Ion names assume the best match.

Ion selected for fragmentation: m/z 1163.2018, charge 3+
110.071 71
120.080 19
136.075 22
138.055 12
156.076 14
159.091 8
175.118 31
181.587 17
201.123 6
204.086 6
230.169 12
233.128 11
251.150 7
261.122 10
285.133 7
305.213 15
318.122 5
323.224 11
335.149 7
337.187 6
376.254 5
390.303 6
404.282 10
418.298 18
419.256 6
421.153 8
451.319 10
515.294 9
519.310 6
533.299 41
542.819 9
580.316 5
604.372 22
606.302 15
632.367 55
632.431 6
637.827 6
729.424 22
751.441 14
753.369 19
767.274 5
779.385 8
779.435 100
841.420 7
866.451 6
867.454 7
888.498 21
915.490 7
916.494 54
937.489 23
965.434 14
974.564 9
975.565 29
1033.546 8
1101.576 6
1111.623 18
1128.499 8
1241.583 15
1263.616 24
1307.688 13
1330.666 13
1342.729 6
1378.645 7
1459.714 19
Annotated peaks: y1 = 175.118, y2 = 335.149, y5 = 606.302, y6 = 753.369, y7 = 866.451, y8 = 937.489, y10 = 1263.616, y11 = 1378.645, b1 = 419.256, b2 = 533.299, b3 = 632.367, b4 = 779.435, b5 = 916.494, b6^2 = 515.294, b9 = 1330.666, b10 = 1459.714, y2-NH3 = 318.122, a3 = 604.372, a4 = 751.441, a5 = 888.498, int(PY-CO) = 233.128, int(HL) = 251.150, int(PY) = 261.122, int(FH) = 285.133, int(PYC(cam)) = 421.153, imm H = 110.071, imm F = 120.080, imm Y = 136.075, intact tag = 305.213
Candidate sequences:
#1 (tmtpro)-NNVFHLEDGEPYC(cam)ETDYYALFGTIC(cam)R - secure, 99%
Mods: a TMTpro tag on the N-terminus, carbamidomethylation on C13 and carbamidomethylation on C25
Elemental formula: C149[13C]7H224N36[15N]2O49S2
Calculated mass: 3486.5821 Da
Mass error: +0.4 ppm
Share of listed intensity explained: 65%
Bond coverage: 16 of 25
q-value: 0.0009
Protein: PDZ and LIM domain protein 5 (Pdlim5, Q8CI51)
Taxon: Mus musculus
Measured neutral mass: 3486.584 Da
Order not shown by the fragments: E7-G9, P11-T15, G22-I24

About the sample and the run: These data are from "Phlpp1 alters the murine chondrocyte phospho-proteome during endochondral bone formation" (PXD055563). The sample was obtained from Mus musculus. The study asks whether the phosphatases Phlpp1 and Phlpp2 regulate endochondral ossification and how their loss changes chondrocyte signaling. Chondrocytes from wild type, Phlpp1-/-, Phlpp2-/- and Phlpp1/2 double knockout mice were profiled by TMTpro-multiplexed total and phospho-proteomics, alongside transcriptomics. Experimental condition: material: chondrocytes; extract: total protein (unenriched); fraction: 12. Protease used: trypsin. Data were collected on Orbitrap Fusion Lumos.